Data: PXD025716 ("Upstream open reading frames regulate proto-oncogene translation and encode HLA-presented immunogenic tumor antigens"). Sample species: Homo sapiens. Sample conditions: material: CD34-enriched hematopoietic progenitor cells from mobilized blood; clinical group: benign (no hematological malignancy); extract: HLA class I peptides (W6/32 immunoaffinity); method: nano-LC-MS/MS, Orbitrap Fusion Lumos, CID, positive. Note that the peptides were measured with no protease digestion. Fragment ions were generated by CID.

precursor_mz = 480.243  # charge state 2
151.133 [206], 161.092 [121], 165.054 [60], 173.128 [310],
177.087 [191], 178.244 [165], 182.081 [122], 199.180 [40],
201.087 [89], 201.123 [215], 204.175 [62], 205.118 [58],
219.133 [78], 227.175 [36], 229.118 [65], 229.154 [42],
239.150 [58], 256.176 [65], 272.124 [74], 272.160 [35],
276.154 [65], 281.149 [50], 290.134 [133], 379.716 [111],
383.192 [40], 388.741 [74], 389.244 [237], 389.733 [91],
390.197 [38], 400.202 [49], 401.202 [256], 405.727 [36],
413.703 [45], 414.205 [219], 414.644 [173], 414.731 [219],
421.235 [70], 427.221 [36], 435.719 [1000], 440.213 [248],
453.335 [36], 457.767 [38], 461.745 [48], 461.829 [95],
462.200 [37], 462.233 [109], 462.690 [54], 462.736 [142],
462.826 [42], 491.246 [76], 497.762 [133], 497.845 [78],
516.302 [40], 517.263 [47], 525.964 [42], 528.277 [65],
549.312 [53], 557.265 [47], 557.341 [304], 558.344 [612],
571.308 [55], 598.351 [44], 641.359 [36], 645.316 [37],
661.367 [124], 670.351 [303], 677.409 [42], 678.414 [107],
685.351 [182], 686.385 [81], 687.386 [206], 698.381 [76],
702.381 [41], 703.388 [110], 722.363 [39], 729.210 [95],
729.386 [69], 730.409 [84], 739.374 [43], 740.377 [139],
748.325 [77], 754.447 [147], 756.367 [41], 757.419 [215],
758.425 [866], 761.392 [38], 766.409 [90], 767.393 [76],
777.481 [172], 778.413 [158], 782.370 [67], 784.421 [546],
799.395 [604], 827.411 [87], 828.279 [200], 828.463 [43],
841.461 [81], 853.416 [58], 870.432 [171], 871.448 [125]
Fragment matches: y2 +AA 161.09; y3 +E 290.13; y5 +NL 517.26; y6 +Q 645.32; b5 557.27; b6 +L 670.35; b7 +E 799.40; b8 +A 870.43; y3-H2O 272.12; b7-NH3 782.37
Proposed sequence: NLSQNLEAA (fairly confident, 90%)
Molecular formula: C39H66N12O16
Monoisotopic mass: 958.4720 Da
Share of listed intensity explained: 12%
Backbone bonds with an ion: 6 of 8
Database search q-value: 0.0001
Taxon: Homo sapiens
Precursor neutral mass: 958.471 Da
Probably co-isolated: ILDQTNVSA (2+, m/z 480.75): y2 177.09; b2 227.18; y3 276.15; y4 390.20; y5 491.25; b5 571.31; b6 685.35; b7 784.42; b8 871.45